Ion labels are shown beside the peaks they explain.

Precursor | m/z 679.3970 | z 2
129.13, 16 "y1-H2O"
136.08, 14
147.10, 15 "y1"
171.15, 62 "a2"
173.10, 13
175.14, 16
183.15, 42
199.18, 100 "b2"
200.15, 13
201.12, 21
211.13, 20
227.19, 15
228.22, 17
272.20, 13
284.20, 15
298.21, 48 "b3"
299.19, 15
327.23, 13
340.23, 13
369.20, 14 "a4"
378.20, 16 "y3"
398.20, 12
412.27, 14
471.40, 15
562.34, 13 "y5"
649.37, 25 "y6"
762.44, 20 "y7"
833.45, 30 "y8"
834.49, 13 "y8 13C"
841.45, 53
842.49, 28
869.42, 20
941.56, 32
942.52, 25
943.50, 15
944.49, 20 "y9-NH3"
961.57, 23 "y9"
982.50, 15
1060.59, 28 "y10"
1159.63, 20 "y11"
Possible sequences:
  VVVVQAISALCQK (99%)
Modifications: none | Formula: C60H108N16O17S | Theoretical neutral mass: 1356.7799 Da | Backbone bonds with an ion: 9 of 12 | Measured neutral mass: 1356.779 Da

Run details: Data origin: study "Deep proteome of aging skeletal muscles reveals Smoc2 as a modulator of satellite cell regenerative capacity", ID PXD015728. Sample species: Homo sapiens. Proteolysis: trypsin. The mass spectrometer used for acquisition was Orbitrap Fusion Lumos. Expect fragment mass errors of up to 0.5 m/z.